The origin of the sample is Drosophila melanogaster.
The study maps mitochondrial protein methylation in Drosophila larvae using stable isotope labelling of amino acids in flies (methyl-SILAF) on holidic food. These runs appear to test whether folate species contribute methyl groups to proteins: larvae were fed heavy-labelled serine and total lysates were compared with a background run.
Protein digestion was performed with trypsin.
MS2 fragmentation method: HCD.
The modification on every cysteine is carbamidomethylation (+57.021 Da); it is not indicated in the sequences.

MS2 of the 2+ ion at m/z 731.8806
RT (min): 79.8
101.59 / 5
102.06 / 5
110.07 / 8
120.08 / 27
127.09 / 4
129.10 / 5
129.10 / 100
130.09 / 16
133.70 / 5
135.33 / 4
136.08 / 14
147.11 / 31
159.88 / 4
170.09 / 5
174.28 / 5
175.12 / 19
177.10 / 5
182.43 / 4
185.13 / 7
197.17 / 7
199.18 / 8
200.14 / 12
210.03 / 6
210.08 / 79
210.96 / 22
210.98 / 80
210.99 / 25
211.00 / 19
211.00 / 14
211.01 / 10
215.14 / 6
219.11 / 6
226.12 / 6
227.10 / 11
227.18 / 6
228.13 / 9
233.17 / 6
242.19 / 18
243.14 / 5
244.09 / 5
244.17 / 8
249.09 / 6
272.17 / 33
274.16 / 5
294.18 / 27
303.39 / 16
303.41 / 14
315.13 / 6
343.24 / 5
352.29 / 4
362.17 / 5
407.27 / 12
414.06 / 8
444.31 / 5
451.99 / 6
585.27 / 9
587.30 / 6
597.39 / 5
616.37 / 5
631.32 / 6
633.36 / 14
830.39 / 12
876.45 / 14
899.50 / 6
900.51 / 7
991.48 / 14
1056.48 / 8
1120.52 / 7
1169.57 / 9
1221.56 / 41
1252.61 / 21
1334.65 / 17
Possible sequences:
1. KLTEDENPELFK, 0.99
PTMs: none | Chemical formula: C65H103N15O23 | Precursor error: +7.9 ppm | From protein: Complex I assembly factor TIMMDC1, mitochondrial (Timmdc1, P81928) | Neutral mass: 1461.747 Da
Labelled peaks:
ion	m/z
Imm-E	102.06
Imm-F	120.08
y1-H2O	129.10
y1-NH3	130.09
y1	147.11
b2	242.19
y2	294.18
b3	343.24
y3	407.27
b5	587.30
y5	633.36
b7	830.39
y7	876.45
y8	991.48
b9	1056.48
y9	1120.52
b10	1169.57
y10	1221.56
y11	1334.65